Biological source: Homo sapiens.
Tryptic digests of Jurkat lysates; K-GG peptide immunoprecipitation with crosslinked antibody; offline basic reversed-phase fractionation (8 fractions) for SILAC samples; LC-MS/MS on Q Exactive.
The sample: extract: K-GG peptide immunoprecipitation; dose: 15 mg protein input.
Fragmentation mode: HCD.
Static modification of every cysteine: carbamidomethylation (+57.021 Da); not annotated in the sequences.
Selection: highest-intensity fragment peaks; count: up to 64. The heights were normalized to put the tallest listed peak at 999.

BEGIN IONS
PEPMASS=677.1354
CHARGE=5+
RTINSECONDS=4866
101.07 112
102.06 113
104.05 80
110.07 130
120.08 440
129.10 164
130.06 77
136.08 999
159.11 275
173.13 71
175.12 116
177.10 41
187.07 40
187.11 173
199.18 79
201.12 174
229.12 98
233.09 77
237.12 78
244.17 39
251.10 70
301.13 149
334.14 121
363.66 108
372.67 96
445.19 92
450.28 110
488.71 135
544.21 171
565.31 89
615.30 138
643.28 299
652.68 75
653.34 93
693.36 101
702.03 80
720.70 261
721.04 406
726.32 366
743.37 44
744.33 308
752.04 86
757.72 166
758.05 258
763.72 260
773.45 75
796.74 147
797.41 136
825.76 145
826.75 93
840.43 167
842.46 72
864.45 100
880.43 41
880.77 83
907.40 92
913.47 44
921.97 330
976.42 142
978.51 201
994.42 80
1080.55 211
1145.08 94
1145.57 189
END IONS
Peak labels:
m/z 864.45: y13++
m/z 921.97: y14++ +D
m/z 978.51: y15++ +I
m/z 652.68: y15+++
m/z 1080.55: y17++ +GF
m/z 720.70: y17+++
m/z 1145.08: y18++ +E
m/z 763.72: y18+++
m/z 796.74: y19+++ +V
m/z 825.76: y20+++ +S
m/z 301.13: b2 +HY
m/z 544.21: b5 +AGD
m/z 643.28: b6 +V
m/z 744.33: b7 +T
m/z 372.67: b7++
m/z 907.40: b8 +Y
m/z 994.42: b9 +S
m/z 913.47: y14-NH3++
m/z 726.32: b7-H2O
m/z 363.66: b7-H2O++
m/z 445.19: b8-H2O++
m/z 976.42: b9-H2O
m/z 488.71: b9-H2O++
m/z 159.11: int(SV-CO)
m/z 173.13: int(VT-CO)
m/z 187.07: int(EG)
m/z 187.11: int(SV)
m/z 201.12: int(VT)
m/z 229.12: int(VE)
m/z 233.09: int(YS-H2O)
m/z 251.10: int(YS)
m/z 334.14: int(EGF)
m/z 101.07: imm. Q
m/z 102.06: imm. E
m/z 110.07: imm. H
m/z 120.08: imm. F
m/z 136.08: imm. Y
m/z 721.04: y17+++ M+1
First choice: HYAGDVTYSVEGFIDKN(deam)RDFLFQDFKRL
Confidence: possible, 55%
Competing matches: HYAGDVTYSVEGFIDKNRDFLFQ(deam)DFKRL (unlikely, 35%)
Organism: Homo sapiens